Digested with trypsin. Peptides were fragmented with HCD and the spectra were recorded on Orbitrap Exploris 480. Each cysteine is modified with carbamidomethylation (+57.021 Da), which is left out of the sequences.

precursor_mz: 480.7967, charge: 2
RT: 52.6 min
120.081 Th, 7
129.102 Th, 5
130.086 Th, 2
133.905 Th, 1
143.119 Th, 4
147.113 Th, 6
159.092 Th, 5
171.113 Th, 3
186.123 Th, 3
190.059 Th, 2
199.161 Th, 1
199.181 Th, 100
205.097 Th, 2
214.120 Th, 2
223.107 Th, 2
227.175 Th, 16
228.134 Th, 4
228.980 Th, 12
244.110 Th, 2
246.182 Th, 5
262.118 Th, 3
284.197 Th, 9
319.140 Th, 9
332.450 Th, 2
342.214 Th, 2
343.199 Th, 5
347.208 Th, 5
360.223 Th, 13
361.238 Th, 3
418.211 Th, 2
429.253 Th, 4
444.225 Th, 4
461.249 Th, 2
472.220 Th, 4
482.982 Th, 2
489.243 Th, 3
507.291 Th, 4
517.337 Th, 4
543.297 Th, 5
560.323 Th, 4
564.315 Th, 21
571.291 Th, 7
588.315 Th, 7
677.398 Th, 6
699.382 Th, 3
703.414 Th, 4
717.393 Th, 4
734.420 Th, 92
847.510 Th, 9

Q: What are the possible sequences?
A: LIGLGFNVK
How sure: firm, 99%

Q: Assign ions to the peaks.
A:
147.113  y1
246.182  y2
360.223  y3
507.291  y4
564.315  y5
677.398  y6
734.420  y7
847.510  y8
227.175  b2
284.197  b3
129.102  y1-H2O
130.086  y1-NH3
342.214  y3-H2O
343.199  y3-NH3
717.393  y7-NH3
199.181  a2
143.119  int IG-CO
171.113  int IG
186.123  int NV-CO
205.097  int GF
214.120  int NV
228.134  int GLG
262.118  int FN
319.140  int GFN
418.211  int GFNV
120.081  F immonium

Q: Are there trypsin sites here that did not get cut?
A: No missed cleavages.